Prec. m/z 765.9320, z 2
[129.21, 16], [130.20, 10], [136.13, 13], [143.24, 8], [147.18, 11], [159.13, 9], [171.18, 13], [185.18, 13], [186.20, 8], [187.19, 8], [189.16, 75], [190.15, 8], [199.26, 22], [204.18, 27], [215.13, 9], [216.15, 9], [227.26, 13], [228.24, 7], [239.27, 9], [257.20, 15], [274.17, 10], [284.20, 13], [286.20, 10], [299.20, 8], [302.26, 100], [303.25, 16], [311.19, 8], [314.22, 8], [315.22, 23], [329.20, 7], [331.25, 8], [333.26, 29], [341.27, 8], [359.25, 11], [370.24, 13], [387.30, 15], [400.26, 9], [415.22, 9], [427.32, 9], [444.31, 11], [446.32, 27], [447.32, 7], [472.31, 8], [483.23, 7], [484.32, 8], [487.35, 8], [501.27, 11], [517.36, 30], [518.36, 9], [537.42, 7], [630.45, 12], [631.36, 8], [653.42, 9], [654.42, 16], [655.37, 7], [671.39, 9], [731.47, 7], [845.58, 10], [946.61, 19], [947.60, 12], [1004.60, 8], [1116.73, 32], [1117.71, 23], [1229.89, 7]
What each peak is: 302.26 (b3); 189.16 (b2); 1116.73 (y11); 517.36 (y5); 333.26 (y3); 204.18 (y2); 446.32 (y4); 315.22 (y3-H2O); 1117.71 (y11 isotope); 946.61 (y9); 129.21 (y1-H2O); 387.30 (a4); 171.18 (b2-H2O); 284.20 (b3-H2O); 630.45 (y6); 947.60 (y9 isotope); 444.31 (a5); 147.18 (y1); 845.58 (y8); 274.17 (a3); 415.22 (b4); 518.36 (y5 isotope); 472.31 (b5); 187.19 (y2-NH3); 447.32 (y4 isotope); 1229.89 (y12); 731.47 (y7)
Best hit: MGLIGLTNTLAIEGK
Assignment confidence: secure, 99%
Theoretical neutral mass: 1529.8487 Da
Bonds covered: 13 of 14
From protein: Peroxisomal multifunctional enzyme type 2 (LOC409986, A0A7M7H4U4)
Protein positions: 170-184
Protein's organism: Apis mellifera
Measured neutral mass: 1529.849 Da

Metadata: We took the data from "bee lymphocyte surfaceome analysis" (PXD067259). Species sampled: Apis mellifera. Experimental condition: material: hemocytes; extract: cell-surface tryptic shaving peptides. Digestion: trypsin. Instrument: Orbitrap Exploris 240; fragmentation: HCD. MS2 resolution: low (0.5 m/z tolerance).